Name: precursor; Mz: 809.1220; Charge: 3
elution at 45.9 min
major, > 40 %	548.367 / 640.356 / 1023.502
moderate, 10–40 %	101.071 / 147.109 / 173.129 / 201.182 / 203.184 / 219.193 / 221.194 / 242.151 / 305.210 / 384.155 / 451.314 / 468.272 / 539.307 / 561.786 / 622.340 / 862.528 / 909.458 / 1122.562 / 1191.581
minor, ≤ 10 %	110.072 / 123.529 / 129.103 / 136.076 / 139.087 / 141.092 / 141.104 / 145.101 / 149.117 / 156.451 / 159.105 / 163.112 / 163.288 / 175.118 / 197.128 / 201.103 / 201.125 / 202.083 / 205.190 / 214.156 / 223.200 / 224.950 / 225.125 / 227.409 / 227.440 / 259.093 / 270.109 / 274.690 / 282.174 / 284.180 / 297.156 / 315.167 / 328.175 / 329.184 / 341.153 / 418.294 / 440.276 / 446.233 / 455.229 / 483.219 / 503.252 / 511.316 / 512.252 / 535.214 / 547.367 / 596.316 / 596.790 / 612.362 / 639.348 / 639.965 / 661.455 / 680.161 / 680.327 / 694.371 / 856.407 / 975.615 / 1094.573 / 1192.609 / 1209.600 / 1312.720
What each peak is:
y1 +K(itraq8) 451.314
y2 +P 548.367
y2(2+) 274.690
y3 +L 661.455
y5 +SN 862.528
y6 +I 975.615
b1 +(itraq8)-Y 468.272
b2 +A 539.307
b3 +T 640.356
b6 +PGD 909.458
b7 +N 1023.502
b8 +V 1122.562
b9 +S 1209.600
b3-H2O 622.340
b9-H2O 1191.581
a1 440.276
a2 511.316
a3 612.362
a8 1094.573
internal SN 202.083
internal LQ-CO 214.156
internal LQ 242.151
internal PGD 270.109
internal ISN-H2O 297.156
internal ISN 315.167
internal PGDNV 483.219
Q immonium 101.071
Y immonium 136.076
intact tag 305.210
Proposed sequence: (itraq8)-YATPGDNVSLQISNLPK(itraq8)
Confidence: confident, 99%
Runners-up: -
Elemental formula: C94[13C]14H177N27[15N]2O33
Calculated mass: 2424.3474 Da
Precursor mass error: -1.3 ppm
Cleavages seen: 12 of 16
Measured neutral mass: 2424.344 Da

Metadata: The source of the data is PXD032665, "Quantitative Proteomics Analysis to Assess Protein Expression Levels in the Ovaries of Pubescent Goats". The sample is from Capra hircus. The digest was prepared with trypsin. Measurements were performed with Q Exactive HF as the instrument.